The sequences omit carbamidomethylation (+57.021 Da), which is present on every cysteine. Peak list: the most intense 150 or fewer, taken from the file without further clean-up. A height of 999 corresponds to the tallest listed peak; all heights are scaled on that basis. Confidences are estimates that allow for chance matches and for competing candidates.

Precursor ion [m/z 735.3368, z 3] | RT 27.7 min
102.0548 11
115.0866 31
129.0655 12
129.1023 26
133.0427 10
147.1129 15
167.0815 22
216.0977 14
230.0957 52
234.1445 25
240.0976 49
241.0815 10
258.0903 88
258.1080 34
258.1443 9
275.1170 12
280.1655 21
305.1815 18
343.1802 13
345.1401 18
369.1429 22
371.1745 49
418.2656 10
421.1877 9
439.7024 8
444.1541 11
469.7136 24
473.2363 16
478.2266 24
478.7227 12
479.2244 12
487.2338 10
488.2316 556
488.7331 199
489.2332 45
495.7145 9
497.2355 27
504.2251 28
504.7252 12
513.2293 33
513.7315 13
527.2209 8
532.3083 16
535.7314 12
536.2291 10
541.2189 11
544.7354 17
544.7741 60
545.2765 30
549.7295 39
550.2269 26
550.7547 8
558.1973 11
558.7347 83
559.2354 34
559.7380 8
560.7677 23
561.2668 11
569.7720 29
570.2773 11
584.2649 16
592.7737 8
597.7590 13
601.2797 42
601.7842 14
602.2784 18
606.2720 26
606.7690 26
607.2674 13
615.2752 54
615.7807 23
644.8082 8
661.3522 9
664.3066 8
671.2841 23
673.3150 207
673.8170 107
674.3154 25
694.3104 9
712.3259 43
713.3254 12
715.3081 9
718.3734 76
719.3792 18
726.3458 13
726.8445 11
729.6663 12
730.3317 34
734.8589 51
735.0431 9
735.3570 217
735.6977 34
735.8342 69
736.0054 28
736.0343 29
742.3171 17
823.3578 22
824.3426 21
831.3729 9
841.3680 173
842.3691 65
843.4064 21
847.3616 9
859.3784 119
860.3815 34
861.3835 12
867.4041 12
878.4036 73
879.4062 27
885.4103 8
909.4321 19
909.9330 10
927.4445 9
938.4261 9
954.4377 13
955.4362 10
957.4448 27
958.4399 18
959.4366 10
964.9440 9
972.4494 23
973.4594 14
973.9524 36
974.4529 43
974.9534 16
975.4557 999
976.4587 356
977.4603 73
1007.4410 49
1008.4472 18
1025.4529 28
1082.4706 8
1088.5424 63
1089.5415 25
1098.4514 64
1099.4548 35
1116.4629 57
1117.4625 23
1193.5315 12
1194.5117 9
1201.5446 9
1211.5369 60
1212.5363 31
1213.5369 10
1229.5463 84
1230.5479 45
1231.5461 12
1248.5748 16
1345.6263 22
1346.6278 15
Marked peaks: y1 147.1129 | y2 234.1445 | y3 305.1815 | y4 418.2656 | y5 532.3083 | y6 661.3522 | y7 718.3734 | y8 878.4036 | y8²⁺ 439.7024 | y9 975.4557 | y9²⁺ 488.2316 | y10 1088.5424 | y10²⁺ 544.7741 | y11 1248.5748 | y12 1345.6263 | y12²⁺ 673.3150 | y16²⁺ 909.4321 | y17²⁺ 973.9524 | b2 258.1080 | b6 730.3317 | b7 859.3784 | b9 1116.4629 | b9²⁺ 558.7347 | b10 1229.5463 | b10²⁺ 615.2752 | y1-H2O 129.1023 | y5-NH3²⁺ 258.1443 | y9-H2O 957.4448 | y12-H2O²⁺ 664.3066 | y17-H2O²⁺ 964.9440 | b2-H2O 240.0976 | b2-NH3 241.0815 | b3-H2O 369.1429 | b4-H2O 497.2355 | b5-H2O 584.2649 | b6-H2O 712.3259 | b7-H2O 841.3680 | b7-H2O²⁺ 421.1877 | b8-H2O 938.4261 | b8-H2O²⁺ 469.7136 | b9-H2O 1098.4514 | b9-H2O²⁺ 549.7295 | b10-H2O 1211.5369 | b10-H2O²⁺ 606.2720 | a1 102.0548 | a10 1201.5446 | prec-NH3³⁺ 729.6663 | internal SQ 216.0977 | internal PC-CO 230.0957 | internal PC 258.0903 | internal SQE 345.1401 | internal PCL 371.1745 | internal PCGE 444.1541 | internal QEKS 473.2363 | internal PCGEN 558.1973 | internal PCGENL 671.2841 | immonium C(cam) 133.0427 | y9²⁺ iso1 488.7331 | y9²⁺ iso2 489.2332 | y10²⁺ iso1 545.2765 | b9-H2O²⁺ iso1 550.2269 | b9²⁺ iso1 559.2354 | b9²⁺ iso2 559.7380 | b10-H2O²⁺ iso1 606.7690 | b10-H2O²⁺ iso2 607.2674 | b10²⁺ iso1 615.7807 | y12²⁺ iso1 673.8170 | y12²⁺ iso2 674.3154 | b6-H2O iso1 713.3254 | y7 iso1 719.3792 | b7-H2O iso1 842.3691 | b7 iso1 860.3815 | b7 iso2 861.3835 | y8 iso1 879.4062 | y16²⁺ iso1 909.9330 | y9-H2O iso1 958.4399 | y9-H2O iso2 959.4366 | y17²⁺ iso1 974.4529 | y17²⁺ iso2 974.9534 | y9 iso1 976.4587 | y9 iso2 977.4603 | y10 iso1 1089.5415 | b9-H2O iso1 1099.4548 | b9 iso1 1117.4625 | b10-H2O iso1 1212.5363 | b10-H2O iso2 1213.5369 | b10 iso1 1230.5479 | b10 iso2 1231.5461 | y12 iso1 1346.6278
Peptide call: EQEKSQEPCLPCGENLASK, almost certain
Mods: only the fixed ones; Explained intensity: 80%

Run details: Conditions of this sample: run type: standard. Which fragmentation method? HCD. These are synthetic peptides, not a digest.